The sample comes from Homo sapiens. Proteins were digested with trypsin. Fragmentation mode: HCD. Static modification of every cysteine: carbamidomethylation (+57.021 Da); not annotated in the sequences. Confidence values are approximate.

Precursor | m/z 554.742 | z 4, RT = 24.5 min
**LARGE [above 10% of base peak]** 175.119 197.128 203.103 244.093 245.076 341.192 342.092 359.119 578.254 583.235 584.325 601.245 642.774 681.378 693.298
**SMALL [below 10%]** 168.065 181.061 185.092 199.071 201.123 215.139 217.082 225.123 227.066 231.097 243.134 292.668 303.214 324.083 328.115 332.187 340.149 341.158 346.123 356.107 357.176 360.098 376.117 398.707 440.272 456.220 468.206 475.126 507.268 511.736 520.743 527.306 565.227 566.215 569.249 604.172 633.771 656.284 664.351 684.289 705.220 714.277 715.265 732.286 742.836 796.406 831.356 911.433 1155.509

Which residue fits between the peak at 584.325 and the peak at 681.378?
Observed difference: 97.053. Matching residue: proline (P). Residue mass: 97.053.

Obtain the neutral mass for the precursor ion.
Multiplying (m/z − 1.00728) by 4 gives a neutral mass of 2214.939 Da.

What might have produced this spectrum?
- ELDQDMVTEDEDDPGSHKR	0.99

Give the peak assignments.
681.38 = y6 | 341.19 = y6++ | 693.30 = y12++ | 583.24 = b5-H2O | 578.25 = y10++ | 584.33 = y5 | 601.25 = b5 | 359.12 = DQD internal | 203.10 = TE-CO internal | 245.08 = ED internal | 175.12 = y1 | 244.09 = DQ internal | 642.77 = y11++ | 217.08 = ED-CO internal | 231.10 = TE internal | 520.74 = y9++ | 732.29 = b6 | 215.14 = a2 | 227.07 = ED-H2O internal | 346.12 = TED internal | 796.41 = y7 | 225.12 = b2-H2O | 633.77 = y11-H2O++ | 340.15 = b3-H2O | 456.22 = y8++ | 911.43 = y8 | 1155.51 = y10 | 511.74 = y9-H2O++ | 440.27 = y3 | 507.27 = PGSHK internal | 714.28 = b6-H2O | 398.71 = y7++ | 201.12 = VT internal | 742.84 = y13++ | 527.31 = y4 | 328.12 = DDP internal | 303.21 = y2 | 357.18 = LDQ internal | 332.19 = y6-H2O++ | 684.29 = y12-H2O++ | 243.13 = b2 | 715.27 = b6-NH3 | 569.25 = y10-H2O++ | 664.35 = y6-NH3 | 831.36 = b7 | 468.21 = b4-H2O | 292.67 = y5++

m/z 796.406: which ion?
m/z 796.406: y7, the last 7 residues (DPGSHKR), charge 1+.

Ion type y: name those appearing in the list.
y1, y2, y3, y4, y5, y6, y7, y8, y9, y10, y11, y12 and y13.